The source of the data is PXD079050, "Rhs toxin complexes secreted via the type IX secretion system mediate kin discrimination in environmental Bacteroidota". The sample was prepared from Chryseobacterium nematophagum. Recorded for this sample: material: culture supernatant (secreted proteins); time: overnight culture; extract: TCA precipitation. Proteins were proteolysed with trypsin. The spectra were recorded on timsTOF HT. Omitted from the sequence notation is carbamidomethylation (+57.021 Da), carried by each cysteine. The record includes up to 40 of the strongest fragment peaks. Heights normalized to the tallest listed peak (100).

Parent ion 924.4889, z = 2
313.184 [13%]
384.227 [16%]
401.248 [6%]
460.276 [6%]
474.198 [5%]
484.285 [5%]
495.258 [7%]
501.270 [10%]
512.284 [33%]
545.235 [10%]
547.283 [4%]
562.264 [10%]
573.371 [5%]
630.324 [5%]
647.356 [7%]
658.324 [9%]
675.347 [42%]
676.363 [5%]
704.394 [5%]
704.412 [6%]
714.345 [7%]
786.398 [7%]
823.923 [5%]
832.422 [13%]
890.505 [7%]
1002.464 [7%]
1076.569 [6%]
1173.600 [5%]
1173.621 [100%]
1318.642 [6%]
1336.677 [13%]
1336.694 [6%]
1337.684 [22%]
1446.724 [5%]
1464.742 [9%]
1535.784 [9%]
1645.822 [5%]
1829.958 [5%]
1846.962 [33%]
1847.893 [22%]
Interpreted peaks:
460.276 → y4+
704.394 → y6+
890.505 → y8+
1076.569 → y10+
1173.621 → y11+
1336.677 → y12+
1464.742 → y13+
1535.784 → y14+
832.422 → y15++
313.184 → b3+
384.227 → b4+
512.284 → b5+
675.347 → b6+
1446.724 → y13-H2O+
1645.822 → y15-H2O+
495.258 → b5-NH3+
658.324 → b6-NH3+
484.285 → a5+
647.356 → a6+
Peptide: ALQAQYPDASVMLIAEK, probability 0.99
PTMs: none; Calculated mass: 1846.9499 Da; Backbone bonds with an ion: 9 of 16; Observed mass: 1846.963 Da